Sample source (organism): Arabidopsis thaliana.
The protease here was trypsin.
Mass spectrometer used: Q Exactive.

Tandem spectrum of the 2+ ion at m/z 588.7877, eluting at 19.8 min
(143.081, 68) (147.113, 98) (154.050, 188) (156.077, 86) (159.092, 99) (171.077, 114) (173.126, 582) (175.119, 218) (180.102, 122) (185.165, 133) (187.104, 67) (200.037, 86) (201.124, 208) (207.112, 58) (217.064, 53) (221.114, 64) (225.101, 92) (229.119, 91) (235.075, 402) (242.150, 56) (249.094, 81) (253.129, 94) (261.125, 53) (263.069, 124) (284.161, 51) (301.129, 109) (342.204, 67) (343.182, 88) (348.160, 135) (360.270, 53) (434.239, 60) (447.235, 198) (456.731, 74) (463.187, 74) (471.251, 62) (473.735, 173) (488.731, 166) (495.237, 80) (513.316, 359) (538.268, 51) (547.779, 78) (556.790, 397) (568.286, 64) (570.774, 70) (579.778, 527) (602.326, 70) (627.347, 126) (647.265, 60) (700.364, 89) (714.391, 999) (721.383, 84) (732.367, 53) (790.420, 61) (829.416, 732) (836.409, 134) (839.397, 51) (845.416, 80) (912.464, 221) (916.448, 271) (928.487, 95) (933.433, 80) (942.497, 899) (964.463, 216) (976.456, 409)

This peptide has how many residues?
It contains 10 residues.

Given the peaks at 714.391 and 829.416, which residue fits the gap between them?
Peak-to-peak difference 115.025; matches aspartate (D), residue mass 115.027.

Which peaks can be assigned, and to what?
171.077 (b2-CH4SO), 175.119 (y1), 201.124 (int. LD-CO), 217.064 (b2-H2O), 229.119 (int. LD), 235.075 (b2), 242.150 (int. QL), 261.125 (int. M(ox)L), 284.161 (b3-CH4SO), 348.160 (b3), 463.187 (b4), 513.316 (y4), 556.790 (precursor-CH4SO 2+), 579.778 (precursor-H2O 2+), 627.347 (y5), 714.391 (y6), 829.416 (y7), 942.497 (y8)

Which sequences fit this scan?
- SM(ox)LDSNPQLR [firm, 99%]

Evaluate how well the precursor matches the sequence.
A theoretical m/z of 588.7875 puts the error at +0.3 ppm.